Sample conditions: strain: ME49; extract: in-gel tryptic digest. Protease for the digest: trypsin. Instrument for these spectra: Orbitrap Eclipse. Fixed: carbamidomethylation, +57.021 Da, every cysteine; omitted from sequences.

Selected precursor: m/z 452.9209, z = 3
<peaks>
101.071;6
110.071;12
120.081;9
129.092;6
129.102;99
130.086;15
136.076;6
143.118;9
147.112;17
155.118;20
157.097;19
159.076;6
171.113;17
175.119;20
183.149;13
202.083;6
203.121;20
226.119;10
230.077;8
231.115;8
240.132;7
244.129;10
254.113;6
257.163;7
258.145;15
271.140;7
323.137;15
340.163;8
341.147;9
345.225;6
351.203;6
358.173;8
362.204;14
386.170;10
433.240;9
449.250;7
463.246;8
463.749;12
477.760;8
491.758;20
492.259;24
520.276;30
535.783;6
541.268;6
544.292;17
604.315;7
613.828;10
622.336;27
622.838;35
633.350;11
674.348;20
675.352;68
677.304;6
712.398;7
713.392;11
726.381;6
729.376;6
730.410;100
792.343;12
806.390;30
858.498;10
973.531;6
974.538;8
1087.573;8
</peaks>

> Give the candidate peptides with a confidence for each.
IGVNDKPLSASQK
ID confidence: 99%
Competing matches: none in contention

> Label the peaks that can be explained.
101.071 -> imm(Q); 129.102 -> y1-H2O; 130.086 -> y1-NH3; 143.118 -> a2; 147.112 -> y1; 171.113 -> b2; 257.163 -> y2-H2O; 258.145 -> y2-NH3; 271.140 -> GVN internal; 358.173 -> NDK internal; 362.204 -> y3; 386.170 -> GVND internal; 433.240 -> y4; 520.276 -> y5; 535.783 -> y10-NH3(2+); 544.292 -> y10(2+); 613.828 -> y12-NH3(2+); 622.336 -> y12(2+); 622.838 -> y12(2+) 13C; 633.350 -> y6; 712.398 -> y7-H2O; 730.410 -> y7; 858.498 -> y8; 973.531 -> y9; 1087.573 -> y10

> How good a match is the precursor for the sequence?
From the calculated m/z, 452.9209, an error of 0.0 ppm follows.

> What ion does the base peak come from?
m/z 730.410 is labelled y7, which refers to the last 7 residues (PLSASQK), charge 1+.